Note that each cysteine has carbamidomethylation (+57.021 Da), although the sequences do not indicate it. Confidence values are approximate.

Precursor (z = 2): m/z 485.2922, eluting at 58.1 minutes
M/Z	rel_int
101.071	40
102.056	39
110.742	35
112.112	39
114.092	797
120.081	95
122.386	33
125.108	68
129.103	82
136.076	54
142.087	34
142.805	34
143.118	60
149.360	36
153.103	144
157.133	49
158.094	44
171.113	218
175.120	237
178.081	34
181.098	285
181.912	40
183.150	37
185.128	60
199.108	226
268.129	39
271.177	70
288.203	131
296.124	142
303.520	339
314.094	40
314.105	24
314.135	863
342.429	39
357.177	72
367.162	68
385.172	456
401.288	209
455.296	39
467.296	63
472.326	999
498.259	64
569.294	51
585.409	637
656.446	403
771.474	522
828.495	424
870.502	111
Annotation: 175.120 = y1; 288.203 = y2; 401.288 = y3; 472.326 = y4; 585.409 = y5; 656.446 = y6; 771.474 = y7; 828.495 = y8; 142.087 = b1; 199.108 = b2; 314.135 = b3; 385.172 = b4; 498.259 = b5; 569.294 = b6; 158.094 = y1-17; 271.177 = y2-17; 455.296 = y4-17; 181.098 = b2-18; 296.124 = b3-18; 367.162 = b4-18; 114.092 = a1; 171.113 = a2; 357.177 = a4; 157.133 = internal AI-28; 185.128 = internal AI
Candidates, best first:
* [Acetyl]-VGDAIAILR - high, 90%
Formula: C43H76N12O13; Calculated mass: 968.5655 Da; Explained intensity: 82%; Bonds covered: 8 of 8; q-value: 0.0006; Residues whose order the peaks leave open: none

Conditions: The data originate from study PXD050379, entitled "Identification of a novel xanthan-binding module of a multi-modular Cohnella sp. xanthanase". The analysed material came from Cohnella sp. The sample: strain: 56 VKM B-36720; genome: JAZDQE000000000; material: culture supernatant (secretome); extract: in-gel tryptic digest. Protein digestion was performed with trypsin. Data were collected with HCD fragmentation on Q Exactive HF.